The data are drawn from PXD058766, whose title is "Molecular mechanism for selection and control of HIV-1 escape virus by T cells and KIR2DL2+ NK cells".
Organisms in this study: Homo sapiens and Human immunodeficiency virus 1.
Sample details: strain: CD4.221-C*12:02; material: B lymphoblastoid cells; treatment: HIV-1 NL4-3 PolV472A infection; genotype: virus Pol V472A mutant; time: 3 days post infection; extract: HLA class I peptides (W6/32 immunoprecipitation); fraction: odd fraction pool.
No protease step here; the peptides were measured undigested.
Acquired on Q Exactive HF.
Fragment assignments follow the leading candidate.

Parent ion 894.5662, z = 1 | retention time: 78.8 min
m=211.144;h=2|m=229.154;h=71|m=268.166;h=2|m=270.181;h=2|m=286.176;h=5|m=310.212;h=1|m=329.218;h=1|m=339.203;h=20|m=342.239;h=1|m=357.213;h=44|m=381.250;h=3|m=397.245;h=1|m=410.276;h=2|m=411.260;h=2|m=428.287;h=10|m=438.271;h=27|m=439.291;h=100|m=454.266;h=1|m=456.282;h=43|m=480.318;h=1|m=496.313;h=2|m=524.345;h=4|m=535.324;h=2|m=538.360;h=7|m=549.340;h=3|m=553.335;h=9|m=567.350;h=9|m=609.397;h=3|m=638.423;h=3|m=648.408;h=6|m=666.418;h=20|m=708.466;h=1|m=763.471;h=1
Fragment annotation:
- y2-H2O, 211.144
- y2, 229.154
- int(AVP), 268.166
- int(VVA), 270.181
- b3, 286.176
- int(VPL), 310.212
- a4, 329.218
- b4-H2O, 339.203
- y3, 342.239
- b4, 357.213
- int(AVPL), 381.250
- a5, 428.287
- b5-H2O, 438.271
- y4, 439.291
- b5, 456.282
- b6-H2O, 535.324
- y5, 538.360
- b6, 553.335
- y6, 609.397
- a7, 638.423
- b7-H2O, 648.408
- b7, 666.418
- y7, 708.466
- b8, 763.471
Best hit: SVVAVPLPL
Certainty: 99%
Formula: C43H75N9O11 | Explained intensity: 94% | Cleavages seen: 7 of 8 | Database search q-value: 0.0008 | Protein: Alpha-2-HS-glycoprotein (AHSG, P12763) | Residues whose order the peaks leave open: S1-V2